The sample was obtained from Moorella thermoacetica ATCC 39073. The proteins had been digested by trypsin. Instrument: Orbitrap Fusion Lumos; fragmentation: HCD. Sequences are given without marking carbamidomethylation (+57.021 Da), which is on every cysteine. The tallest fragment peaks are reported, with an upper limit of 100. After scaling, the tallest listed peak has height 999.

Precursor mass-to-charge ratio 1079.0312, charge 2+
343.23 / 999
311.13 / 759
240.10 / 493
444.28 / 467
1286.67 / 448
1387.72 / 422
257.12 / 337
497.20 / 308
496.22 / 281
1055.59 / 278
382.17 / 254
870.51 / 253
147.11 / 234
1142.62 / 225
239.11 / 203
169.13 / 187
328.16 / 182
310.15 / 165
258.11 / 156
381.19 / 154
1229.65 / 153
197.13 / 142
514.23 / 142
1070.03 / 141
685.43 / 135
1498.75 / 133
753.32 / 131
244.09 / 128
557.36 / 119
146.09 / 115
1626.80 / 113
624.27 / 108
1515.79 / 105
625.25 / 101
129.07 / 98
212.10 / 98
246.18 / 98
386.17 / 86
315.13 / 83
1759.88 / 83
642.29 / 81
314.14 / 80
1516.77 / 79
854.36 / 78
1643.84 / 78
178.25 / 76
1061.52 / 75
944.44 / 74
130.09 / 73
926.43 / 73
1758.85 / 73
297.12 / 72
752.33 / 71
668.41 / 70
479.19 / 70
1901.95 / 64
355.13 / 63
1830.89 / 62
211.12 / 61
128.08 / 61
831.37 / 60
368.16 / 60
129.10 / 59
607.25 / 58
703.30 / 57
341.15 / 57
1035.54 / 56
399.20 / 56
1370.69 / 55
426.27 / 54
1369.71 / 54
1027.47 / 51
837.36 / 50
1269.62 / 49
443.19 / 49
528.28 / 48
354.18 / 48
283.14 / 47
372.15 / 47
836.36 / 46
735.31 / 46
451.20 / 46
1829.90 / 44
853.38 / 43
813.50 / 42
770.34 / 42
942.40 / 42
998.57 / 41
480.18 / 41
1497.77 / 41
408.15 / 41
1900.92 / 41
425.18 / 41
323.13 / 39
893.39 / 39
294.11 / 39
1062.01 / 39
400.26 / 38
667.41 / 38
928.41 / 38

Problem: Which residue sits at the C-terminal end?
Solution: K (lysine).

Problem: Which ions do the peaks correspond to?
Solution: y1 +K 147.11 | y2 +V 246.18 | y3 +P 343.23 | y4 +T 444.28 | y5 +L 557.36 | y6 +Q 685.43 | y8 +GQ 870.51 | y9 +Q 998.57 | y10 +G 1055.59 | y11 +S 1142.62 | y12 +S 1229.65 | y13 +G 1286.67 | y14 +T 1387.72 | y15 +Q 1515.79 | y16 +Q 1643.84 | y17 +D 1758.85 | y18 +A 1829.90 | y19 +A 1900.92 | b2 +QQ 257.12 | b3 +A 328.16 | b4 +A 399.20 | b5 +D 514.23 | b6 +Q 642.29 | b7 +Q 770.34 | b9 +TG 928.41 | y1-H2O 129.10 | y1-NH3 130.09 | y4-H2O 426.27 | y6-H2O 667.41 | y14-H2O 1369.71 | y14-NH3 1370.69 | y15-H2O 1497.77 | y15-NH3 1498.75 | y16-NH3 1626.80 | b2-H2O 239.11 | b2-NH3 240.10 | b3-H2O 310.15 | b3-NH3 311.13 | b4-H2O 381.19 | b4-NH3 382.17 | b5-H2O 496.22 | b5-NH3 497.20 | b6-H2O 624.27 | b6-NH3 625.25 | b7-H2O 752.33 | b7-NH3 753.32 | b8-H2O 853.38 | b8-NH3 854.36 | precursor-H2O++ 1070.03 | int. PV-CO 169.13 | int. PV 197.13 | int. DQ 244.09 | int. AAD 258.11 | int. QGQ 314.14 | int. ADQ 315.13 | int. DQQ 372.15 | int. QAAD 386.17 | int. ADQQ 443.19 | y18 isotope 1830.89

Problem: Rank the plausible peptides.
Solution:
- QQAADQQTGSSGQGQQLTPVK - 99%

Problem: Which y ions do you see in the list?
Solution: y1, y2, y3, y4, y5, y6, y8, y9, y10, y11, y12, y13, y14, y15, y16, y17, y18 and y19.

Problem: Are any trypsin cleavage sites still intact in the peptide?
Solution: No missed cleavages.

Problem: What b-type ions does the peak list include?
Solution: b2, b3, b4, b5, b6, b7 and b9.